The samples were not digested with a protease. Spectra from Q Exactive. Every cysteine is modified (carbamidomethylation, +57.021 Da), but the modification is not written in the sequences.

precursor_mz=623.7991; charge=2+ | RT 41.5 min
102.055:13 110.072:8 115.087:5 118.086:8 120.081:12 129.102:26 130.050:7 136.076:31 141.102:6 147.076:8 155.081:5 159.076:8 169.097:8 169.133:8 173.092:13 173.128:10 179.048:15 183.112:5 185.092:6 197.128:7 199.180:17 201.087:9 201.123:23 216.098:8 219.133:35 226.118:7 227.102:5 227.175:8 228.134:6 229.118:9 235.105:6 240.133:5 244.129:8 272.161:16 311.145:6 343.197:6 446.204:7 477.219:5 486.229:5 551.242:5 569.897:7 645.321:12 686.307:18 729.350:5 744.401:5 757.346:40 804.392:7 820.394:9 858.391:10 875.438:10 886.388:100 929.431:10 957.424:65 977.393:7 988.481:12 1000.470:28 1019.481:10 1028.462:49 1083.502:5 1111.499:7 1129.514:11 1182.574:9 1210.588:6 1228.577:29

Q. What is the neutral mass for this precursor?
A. 1245.584 Da, where the mass equals 2 times (m/z − 1.00728).

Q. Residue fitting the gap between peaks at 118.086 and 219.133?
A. The two peaks differ by 101.047; this matches threonine (T), residue mass 101.048.

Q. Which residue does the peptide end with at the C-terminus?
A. Valine, symbol V.

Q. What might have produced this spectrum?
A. [Acetyl]-SAEREAAEAATV
P(correct): 99%
Not ruled out: none in contention

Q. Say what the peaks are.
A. 886.388 b8, 957.424 b9, 1028.462 b10, 757.346 b7, 219.133 y2, 1000.470 a10, 201.123 y2-18, 686.307 b6, 272.161 y3-18, 102.055 a1, 173.092 a2, 1129.514 b11, 929.431 a9, 858.391 a8, 201.087 b2, 244.129 internal-AAT, 118.086 y1, 226.118 internal-AAT-18, 130.050 b1, 1111.499 b11-18, 343.197 y4-18, 729.350 a7, 486.229 b4

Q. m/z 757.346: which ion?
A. The peak at m/z 757.346 is assigned to b7, which represents the first 7 residues (SAEREAA), charge 1+.

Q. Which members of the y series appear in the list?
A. y1 and y2.

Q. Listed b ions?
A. b1, b2, b4, b6, b7, b8, b9, b10 and b11.

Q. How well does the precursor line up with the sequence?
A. The calculated m/z is 623.7991, so the error is -0.1 ppm.